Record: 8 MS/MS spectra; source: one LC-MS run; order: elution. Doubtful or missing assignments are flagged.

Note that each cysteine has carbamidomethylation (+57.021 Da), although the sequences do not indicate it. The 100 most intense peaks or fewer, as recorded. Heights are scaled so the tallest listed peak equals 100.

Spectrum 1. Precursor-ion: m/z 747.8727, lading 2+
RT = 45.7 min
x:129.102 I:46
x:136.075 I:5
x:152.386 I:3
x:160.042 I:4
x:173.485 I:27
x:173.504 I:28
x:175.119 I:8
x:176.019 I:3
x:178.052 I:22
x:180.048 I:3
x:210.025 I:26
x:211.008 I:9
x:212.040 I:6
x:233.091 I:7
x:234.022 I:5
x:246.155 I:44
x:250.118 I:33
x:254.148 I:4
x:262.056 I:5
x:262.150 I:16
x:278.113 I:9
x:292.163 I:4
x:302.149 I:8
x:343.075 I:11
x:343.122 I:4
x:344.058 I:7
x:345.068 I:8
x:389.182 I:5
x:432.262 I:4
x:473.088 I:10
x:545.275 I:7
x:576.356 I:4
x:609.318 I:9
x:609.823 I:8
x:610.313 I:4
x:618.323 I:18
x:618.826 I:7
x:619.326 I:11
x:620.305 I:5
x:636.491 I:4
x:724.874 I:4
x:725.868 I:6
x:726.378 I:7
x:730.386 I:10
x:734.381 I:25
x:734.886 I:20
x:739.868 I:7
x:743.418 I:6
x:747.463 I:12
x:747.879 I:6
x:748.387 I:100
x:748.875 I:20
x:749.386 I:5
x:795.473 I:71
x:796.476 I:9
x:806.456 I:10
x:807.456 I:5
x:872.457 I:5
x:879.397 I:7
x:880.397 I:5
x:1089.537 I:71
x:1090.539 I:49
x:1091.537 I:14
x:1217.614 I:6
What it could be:
1. NYKPIMQTTGN[Deamidated]AR (0.98)
Error: +0.8 ppm
Intensity explained: 30%
Bond coverage: 6 of 12
Matched peaks:
1089.537: y10
1090.539: y10 isotope
246.155: y2
250.118: a2
1091.537: y10 2nd isotope
278.113: b2
609.318: y11 2+
609.823: y11 2+ isotope
175.119: y1
879.397: y8
545.275: y10 2+
880.397: y8 isotope
136.075: immonium Y
620.305: y6
389.182: b3-NH3

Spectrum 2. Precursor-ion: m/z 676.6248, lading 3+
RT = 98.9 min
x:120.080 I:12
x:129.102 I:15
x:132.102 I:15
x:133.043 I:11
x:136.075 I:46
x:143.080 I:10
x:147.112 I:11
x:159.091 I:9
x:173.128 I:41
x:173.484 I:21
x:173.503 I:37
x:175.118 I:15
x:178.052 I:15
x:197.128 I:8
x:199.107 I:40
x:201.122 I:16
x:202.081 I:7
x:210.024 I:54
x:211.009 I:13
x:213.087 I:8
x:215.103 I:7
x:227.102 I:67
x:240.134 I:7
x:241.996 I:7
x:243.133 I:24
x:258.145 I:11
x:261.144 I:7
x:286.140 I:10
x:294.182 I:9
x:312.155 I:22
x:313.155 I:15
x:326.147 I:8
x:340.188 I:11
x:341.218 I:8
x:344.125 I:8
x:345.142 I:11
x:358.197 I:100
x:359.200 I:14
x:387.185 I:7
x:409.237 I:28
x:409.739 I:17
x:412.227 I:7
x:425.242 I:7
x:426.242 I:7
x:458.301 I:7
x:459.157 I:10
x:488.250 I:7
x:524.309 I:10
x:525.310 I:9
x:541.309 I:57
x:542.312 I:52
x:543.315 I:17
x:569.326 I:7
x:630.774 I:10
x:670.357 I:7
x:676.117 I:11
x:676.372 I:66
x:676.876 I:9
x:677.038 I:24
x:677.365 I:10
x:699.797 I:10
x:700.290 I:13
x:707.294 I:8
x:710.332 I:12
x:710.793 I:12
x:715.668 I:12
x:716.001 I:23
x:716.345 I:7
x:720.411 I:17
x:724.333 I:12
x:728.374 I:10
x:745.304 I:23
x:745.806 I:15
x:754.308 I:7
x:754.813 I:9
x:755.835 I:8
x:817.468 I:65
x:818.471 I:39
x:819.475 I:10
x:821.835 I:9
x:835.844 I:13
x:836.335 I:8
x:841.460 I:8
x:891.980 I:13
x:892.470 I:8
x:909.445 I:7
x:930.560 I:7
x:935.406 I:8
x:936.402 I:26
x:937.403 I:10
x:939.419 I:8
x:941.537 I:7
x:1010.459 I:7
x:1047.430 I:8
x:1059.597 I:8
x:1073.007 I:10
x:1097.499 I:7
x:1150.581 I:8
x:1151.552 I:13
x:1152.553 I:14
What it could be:
1. NNKN[Deamidated]HCGIASYCSYPEI (0.50)
2. N[Deamidated]NKNHCGIASYCSYPEI (0.30)
3. NN[Deamidated]KNHCGIASYCSYPEI (0.15)
The peaks do not settle the modification site.
Matched peaks (top candidate):
358.197: y3
136.075: immonium Y
243.133: y2-H2O
745.304: b13-H2O 2+
745.806: b13-H2O 2+ isotope
132.102: y1
359.200: y3 isotope
835.844: b14 2+
710.793: b12 2+
133.043: immonium C(cam)
340.188: y3-H2O
630.774: b11 2+
754.813: b13 2+ isotope
836.335: y14 2+
939.419: b8
754.308: b13 2+
1097.499: b10
261.144: y2
1010.459: b9

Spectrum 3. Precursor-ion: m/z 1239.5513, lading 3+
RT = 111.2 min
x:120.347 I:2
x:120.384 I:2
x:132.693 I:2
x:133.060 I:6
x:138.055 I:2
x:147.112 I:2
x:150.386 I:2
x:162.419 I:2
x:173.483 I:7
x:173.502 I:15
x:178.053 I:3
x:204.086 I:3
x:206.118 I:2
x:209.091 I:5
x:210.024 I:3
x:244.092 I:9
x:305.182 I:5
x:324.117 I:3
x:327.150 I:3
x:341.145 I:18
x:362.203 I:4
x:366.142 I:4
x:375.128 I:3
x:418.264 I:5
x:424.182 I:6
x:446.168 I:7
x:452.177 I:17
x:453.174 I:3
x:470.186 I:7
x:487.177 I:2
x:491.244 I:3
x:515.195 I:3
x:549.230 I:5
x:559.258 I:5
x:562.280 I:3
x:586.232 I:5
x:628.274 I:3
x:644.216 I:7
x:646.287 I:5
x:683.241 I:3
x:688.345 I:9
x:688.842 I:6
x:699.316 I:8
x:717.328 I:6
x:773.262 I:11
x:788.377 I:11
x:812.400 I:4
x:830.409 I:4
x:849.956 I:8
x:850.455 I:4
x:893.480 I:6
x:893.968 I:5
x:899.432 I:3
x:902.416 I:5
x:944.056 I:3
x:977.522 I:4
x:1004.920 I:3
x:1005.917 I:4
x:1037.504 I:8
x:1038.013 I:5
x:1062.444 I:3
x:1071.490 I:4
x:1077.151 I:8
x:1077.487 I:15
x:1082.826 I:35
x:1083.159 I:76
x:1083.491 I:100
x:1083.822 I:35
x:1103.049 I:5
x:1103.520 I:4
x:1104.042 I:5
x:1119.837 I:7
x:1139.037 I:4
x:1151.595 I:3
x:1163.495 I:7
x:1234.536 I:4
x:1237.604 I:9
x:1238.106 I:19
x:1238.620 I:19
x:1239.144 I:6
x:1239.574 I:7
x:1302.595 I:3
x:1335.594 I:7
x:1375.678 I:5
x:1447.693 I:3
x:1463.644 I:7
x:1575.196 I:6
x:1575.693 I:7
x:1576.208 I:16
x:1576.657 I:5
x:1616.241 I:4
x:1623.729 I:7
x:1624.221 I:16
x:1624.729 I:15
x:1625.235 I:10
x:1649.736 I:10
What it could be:
1. EPDQPPCCEEPTAMCQSPILHSSSSASSNILSAK isolated at M+1 (0.90)
Intensity explained: 32%
Bond coverage: 13 of 33
Matched peaks:
1238.106: y24 2+ isotope
341.145: int(PDQ)
452.177: b4-H2O
1624.221: y30 2+ isotope
1576.208: y29 2+ 2nd isotope
1624.729: y30 2+ 2nd isotope
773.262: int(PPCCEE)
1625.235: y30 2+ 3rd isotope
1237.604: y24 2+
688.345: y14 2+
849.956: y17 2+
1037.504: y20 2+
470.186: b4
1623.729: y30 2+
1575.693: y29 2+ isotope
644.216: int(PPCCE)
1575.196: y29 2+
893.480: y18 2+
688.842: y14 2+ isotope
209.091: b2-H2O
305.182: y3
418.264: y4
549.230: b5-H2O
646.287: b6-H2O
1375.678: y14
1103.049: y21 2+
1038.013: y20 2+ isotope
977.522: y10
850.455: y17 2+ isotope
324.117: b3-H2O
1151.595: y12
147.112: y1

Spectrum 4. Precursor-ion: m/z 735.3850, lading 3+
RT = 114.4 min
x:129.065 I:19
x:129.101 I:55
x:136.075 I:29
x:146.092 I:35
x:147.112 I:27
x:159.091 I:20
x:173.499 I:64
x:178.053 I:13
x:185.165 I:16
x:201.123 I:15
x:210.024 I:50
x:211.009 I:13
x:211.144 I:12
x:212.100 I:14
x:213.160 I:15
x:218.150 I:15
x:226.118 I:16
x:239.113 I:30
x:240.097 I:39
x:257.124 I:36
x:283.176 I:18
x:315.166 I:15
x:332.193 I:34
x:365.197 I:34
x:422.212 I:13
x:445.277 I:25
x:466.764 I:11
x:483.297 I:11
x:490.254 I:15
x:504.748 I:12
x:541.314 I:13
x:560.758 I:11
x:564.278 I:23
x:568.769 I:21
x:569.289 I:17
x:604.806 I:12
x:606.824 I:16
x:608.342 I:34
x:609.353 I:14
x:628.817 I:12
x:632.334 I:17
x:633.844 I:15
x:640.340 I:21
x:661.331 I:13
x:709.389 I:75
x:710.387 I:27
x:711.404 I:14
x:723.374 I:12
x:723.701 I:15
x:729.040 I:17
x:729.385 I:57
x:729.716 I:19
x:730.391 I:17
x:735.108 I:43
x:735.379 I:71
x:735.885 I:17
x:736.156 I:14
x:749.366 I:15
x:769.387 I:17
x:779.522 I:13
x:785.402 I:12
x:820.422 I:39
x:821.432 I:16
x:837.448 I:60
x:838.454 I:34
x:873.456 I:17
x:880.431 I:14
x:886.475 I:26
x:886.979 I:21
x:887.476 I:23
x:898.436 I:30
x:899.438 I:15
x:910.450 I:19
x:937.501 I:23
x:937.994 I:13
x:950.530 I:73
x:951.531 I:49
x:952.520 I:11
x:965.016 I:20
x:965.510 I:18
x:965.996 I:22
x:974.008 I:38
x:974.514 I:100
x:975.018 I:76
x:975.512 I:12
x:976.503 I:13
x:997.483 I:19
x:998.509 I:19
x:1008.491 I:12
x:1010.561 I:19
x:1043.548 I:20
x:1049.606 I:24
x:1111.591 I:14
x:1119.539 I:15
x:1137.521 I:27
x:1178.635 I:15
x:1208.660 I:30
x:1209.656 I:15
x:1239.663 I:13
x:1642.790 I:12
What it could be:
1. QQPGKGTQAEEVLQTYLNAK isolated at M+1 (0.99)
Intensity explained: 50%
Bond coverage: 11 of 19
Matched peaks:
974.514: y18 2+ isotope
975.018: y18 2+ 2nd isotope
709.389: y6
950.530: y8
837.448: y7
729.385: precursor-NH3 3+
129.101: y1-H2O
951.531: y8 isotope
240.097: b2-NH3
820.422: y7-NH3
974.008: y18 2+
257.124: b2
838.454: y7 isotope
332.193: y3
608.342: y5
239.113: b2-H2O
136.075: immonium Y
710.387: y6 isotope
147.112: y1
1137.521: b11-NH3
445.277: y4
1049.606: y9
568.769: b11-H2O 2+
965.016: y18-H2O 2+
729.716: precursor-NH3 3+ isotope
965.510: y18-H2O 2+ isotope
283.176: int(PGK)
729.040: precursor-H2O 3+
821.432: y7-NH3 isotope
218.150: y2
315.166: y3-NH3
201.123: y2-NH3
1178.635: y10
975.512: y18 2+ 3rd isotope
504.748: b10-NH3 2+
466.764: y8-H2O 2+

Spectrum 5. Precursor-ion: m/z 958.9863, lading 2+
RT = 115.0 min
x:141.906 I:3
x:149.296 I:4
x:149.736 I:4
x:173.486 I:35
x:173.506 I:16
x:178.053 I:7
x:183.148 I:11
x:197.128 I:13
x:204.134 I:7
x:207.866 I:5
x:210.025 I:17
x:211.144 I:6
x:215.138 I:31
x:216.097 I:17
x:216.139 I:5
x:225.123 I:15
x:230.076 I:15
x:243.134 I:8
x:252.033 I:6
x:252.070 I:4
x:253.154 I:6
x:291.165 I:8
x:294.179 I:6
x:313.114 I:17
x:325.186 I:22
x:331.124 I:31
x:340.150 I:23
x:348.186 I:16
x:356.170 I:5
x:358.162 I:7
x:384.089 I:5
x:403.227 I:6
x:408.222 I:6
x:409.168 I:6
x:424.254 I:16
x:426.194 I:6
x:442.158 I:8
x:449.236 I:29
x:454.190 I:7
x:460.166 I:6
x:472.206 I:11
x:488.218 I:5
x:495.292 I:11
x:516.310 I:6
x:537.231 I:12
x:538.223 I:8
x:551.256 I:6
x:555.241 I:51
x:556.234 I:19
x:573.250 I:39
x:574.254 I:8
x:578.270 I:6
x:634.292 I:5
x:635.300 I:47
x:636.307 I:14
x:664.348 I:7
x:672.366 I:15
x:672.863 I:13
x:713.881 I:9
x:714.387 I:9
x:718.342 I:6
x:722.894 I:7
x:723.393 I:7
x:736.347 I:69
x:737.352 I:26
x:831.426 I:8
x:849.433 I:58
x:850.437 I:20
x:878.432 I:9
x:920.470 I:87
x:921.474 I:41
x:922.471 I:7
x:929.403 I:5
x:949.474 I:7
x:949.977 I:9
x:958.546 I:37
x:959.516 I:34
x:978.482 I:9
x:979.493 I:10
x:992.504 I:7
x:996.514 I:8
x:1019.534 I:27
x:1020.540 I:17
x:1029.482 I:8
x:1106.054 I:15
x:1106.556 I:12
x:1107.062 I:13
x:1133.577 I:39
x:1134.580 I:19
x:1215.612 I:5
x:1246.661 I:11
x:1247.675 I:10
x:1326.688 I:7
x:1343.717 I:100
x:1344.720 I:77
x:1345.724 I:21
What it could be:
1. EIDNTPLNVALTGETGSGK isolated at M+1 (0.99)
Intensity explained: 77%
Bond coverage: 16 of 18
Matched peaks:
1343.717: y14
920.470: y10
1344.720: y14 isotope
736.347: y8
849.433: y9
555.241: b5-H2O
635.300: y7
921.474: y10 isotope
1133.577: y12
573.250: b5
215.138: a2
331.124: int(DNT)
449.236: y5
1019.534: y11
737.352: y8 isotope
340.150: b3-H2O
325.186: int(PLN)
1345.724: y14 2nd isotope
850.437: y9 isotope
1134.580: y12 isotope
556.234: b5-NH3
313.114: int(DNT-H2O)
1020.540: y11 isotope
216.097: int(NT)
348.186: y4
424.254: int(PLNV)
672.366: y14 2+
230.076: int(DN)
225.123: b2-H2O
636.307: y7 isotope
672.863: y14 2+ isotope
472.206: b4
1246.661: y13
183.148: int(PL-CO)
495.292: int(PLNVA)
1247.675: y13 isotope
979.493: b9-H2O isotope
949.977: precursor-NH3 2+
978.482: b9-H2O
713.881: y15-H2O 2+
714.387: y15-H2O 2+ isotope
291.165: y3
574.254: b5 isotope
243.134: b2
831.426: y9-H2O
996.514: b9
922.471: y10 2nd isotope
723.393: y15 2+ isotope
949.474: precursor-H2O 2+
722.894: y15 2+
1326.688: y14-NH3
358.162: b3
454.190: b4-H2O
204.134: y2
718.342: y8-H2O
578.270: y6
211.144: int(PL)
216.139: a2 isotope

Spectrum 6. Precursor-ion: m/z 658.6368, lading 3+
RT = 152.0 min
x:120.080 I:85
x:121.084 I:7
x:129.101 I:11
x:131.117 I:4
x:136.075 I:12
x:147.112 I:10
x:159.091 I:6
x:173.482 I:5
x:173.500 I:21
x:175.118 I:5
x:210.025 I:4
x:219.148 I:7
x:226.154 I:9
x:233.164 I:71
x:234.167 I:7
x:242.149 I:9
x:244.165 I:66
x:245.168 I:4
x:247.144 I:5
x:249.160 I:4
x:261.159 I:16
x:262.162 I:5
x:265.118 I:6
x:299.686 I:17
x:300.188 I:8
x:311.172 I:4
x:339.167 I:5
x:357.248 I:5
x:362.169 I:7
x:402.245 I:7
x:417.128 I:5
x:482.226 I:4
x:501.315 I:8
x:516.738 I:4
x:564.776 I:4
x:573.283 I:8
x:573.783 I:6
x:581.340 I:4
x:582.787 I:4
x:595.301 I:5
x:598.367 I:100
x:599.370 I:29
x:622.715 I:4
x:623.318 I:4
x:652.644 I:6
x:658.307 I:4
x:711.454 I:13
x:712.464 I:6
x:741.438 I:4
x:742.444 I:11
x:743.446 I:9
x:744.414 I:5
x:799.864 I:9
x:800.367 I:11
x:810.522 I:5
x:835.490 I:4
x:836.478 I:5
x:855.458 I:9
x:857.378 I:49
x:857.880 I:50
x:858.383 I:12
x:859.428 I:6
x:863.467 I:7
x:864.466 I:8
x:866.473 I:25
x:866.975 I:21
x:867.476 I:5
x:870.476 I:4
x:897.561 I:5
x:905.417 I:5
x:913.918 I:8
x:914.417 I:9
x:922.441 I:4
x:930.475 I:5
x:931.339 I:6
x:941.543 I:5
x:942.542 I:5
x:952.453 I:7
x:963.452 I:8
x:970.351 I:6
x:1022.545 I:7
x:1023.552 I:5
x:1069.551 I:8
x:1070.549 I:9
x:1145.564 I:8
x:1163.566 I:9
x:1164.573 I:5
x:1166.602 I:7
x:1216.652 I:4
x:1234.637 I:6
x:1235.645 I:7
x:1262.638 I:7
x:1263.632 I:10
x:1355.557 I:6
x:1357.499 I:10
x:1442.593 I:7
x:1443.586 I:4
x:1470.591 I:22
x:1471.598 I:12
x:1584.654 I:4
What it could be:
1. FLDGDEMTLADCNLLPK with a sodium ion in place of a proton (+21.982 Da); the site is not settled (0.90)
Matched peaks:
120.080: immonium F
233.164: a2
244.165: y2
857.880: y15 2+ isotope
857.378: y15 2+
261.159: b2
858.383: y15 2+ 2nd isotope
800.367: y14 2+ isotope
129.101: y1-H2O
147.112: y1
226.154: y2-H2O
799.864: y14 2+
914.417: y16 2+ isotope
913.918: y16 2+
234.167: a2 isotope
1166.602: y10
121.084: immonium F isotope
952.453: y8
652.644: precursor-H2O 3+
744.414: y6
905.417: y16-NH3 2+
357.248: y3
262.162: b2 isotope
417.128: int(DGDE)
245.168: y2 isotope

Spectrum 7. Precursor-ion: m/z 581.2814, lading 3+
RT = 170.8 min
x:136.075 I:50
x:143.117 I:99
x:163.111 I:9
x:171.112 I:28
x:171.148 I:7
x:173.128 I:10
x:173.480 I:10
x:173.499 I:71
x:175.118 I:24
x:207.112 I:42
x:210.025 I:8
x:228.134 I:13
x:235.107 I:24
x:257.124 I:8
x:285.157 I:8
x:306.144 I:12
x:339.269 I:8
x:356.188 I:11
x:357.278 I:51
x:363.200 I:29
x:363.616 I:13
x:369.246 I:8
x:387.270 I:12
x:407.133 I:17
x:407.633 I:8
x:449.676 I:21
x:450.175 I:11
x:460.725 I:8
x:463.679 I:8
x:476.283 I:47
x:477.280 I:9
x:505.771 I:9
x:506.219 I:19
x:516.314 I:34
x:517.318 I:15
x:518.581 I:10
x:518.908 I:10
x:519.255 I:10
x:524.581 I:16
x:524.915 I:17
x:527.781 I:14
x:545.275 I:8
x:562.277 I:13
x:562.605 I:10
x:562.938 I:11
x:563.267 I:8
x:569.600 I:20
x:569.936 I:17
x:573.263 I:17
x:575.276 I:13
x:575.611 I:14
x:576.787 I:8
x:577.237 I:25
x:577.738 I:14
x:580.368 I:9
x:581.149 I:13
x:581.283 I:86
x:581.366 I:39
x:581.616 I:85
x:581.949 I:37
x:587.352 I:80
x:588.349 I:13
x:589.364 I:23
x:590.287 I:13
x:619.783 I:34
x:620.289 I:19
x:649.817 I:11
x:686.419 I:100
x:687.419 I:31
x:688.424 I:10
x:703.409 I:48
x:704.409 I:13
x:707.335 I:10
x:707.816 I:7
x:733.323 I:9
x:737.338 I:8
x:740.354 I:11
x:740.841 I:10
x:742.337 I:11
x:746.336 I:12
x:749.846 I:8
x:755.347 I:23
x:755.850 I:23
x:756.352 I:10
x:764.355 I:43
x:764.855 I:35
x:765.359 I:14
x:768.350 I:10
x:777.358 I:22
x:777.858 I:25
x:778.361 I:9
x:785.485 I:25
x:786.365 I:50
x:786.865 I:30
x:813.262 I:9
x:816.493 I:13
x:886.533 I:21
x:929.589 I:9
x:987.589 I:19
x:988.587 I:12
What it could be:
1. GLGTDEDSILNLLTSR + a calcium ion in place of two protons (+37.947 Da) (site open) (0.90)
Matched peaks:
143.117: a2
581.283: precursor 3+
581.616: precursor 3+ isotope
786.365: y14 2+
703.409: y6
476.283: y4
581.949: precursor 3+ 2nd isotope
786.865: y14 2+ isotope
363.200: y3
171.112: b2
777.858: y14-NH3 2+
175.118: y1
589.364: y5
777.358: y14-H2O 2+
524.915: y14 3+ isotope
524.581: y14 3+
575.611: precursor-H2O 3+ isotope
816.493: y7
575.276: precursor-H2O 3+
562.277: y15 3+
704.409: y6 isotope
228.134: b3
649.817: y11 2+
707.335: y12 2+
929.589: y8
778.361: y14-NH3 2+ isotope
813.262: b8

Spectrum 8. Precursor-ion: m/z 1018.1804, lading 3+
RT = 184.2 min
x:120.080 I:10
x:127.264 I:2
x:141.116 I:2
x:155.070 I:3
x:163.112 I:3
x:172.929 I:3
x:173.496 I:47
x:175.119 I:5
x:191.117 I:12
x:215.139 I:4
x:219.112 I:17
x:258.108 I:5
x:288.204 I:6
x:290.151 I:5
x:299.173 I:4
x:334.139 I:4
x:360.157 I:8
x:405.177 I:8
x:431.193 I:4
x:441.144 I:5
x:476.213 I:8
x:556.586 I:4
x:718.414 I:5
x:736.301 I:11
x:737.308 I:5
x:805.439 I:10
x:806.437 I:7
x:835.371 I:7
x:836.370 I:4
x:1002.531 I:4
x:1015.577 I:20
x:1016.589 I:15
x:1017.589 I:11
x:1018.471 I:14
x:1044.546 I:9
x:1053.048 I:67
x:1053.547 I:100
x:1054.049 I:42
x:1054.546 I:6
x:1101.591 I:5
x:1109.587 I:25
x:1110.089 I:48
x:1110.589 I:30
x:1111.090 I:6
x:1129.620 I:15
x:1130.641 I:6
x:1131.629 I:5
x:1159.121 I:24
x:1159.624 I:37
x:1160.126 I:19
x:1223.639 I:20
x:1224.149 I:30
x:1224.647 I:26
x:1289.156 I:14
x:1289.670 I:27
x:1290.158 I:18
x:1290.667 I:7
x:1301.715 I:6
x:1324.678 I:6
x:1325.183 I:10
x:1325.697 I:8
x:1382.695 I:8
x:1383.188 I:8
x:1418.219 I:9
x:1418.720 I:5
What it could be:
1. AFADAMEVIPSTLAENAGLNPISTVTELR with a sodium ion in place of a proton (+21.982 Da); the site is not settled (0.90)
Matched peaks:
1053.547: y20 2+ isotope
1053.048: y20 2+
1110.089: y21 2+ isotope
1054.049: y20 2+ 2nd isotope
1159.624: y22 2+ isotope
1110.589: y21 2+ 2nd isotope
1224.149: y23 2+ isotope
1224.647: y23 2+ 2nd isotope
1109.587: y21 2+
1159.121: y22 2+
1223.639: y23 2+
1015.577: y9
1160.126: y22 2+ 2nd isotope
219.112: b2
1016.589: y9 isotope
1129.620: y10
1289.156: y24 2+
191.117: a2
736.301: b7
1017.589: y9 2nd isotope
805.439: y7
120.080: immonium F
1325.183: y25 2+ isotope
1044.546: y20-NH3 2+
405.177: b4
360.157: int(MEV)
476.213: b5
806.437: y7 isotope
835.371: b8
1324.678: y25 2+
1111.090: y21 2+ 3rd isotope
288.204: y2
1054.546: y20 2+ 3rd isotope
258.108: int(ADA)
290.151: b3
175.119: y1
718.414: y6
737.308: b7 isotope
836.370: b8 isotope
215.139: int(TL)
431.193: int(AMEV)
334.139: int(FAD)

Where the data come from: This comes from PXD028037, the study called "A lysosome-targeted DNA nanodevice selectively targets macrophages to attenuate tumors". The sample was sourced from Mus musculus. The study asks why tumor-associated macrophages cross-present antigens poorly, linking this to hyperactive lysosomal cysteine protease activity, and tests a lysosome-targeted DNA nanodevice (E64-DNA) that inhibits these proteases in mouse tumor models. Proteomics compared whole-cell lysates of M1 and M2 bone marrow-derived macrophages and sorted M1-like and M2-like tumor-associated macrophages. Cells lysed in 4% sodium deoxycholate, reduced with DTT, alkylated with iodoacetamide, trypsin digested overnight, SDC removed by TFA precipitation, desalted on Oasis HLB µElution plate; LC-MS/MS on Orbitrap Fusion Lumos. Enzyme: trypsin. These are HCD spectra acquired on Orbitrap Fusion Lumos.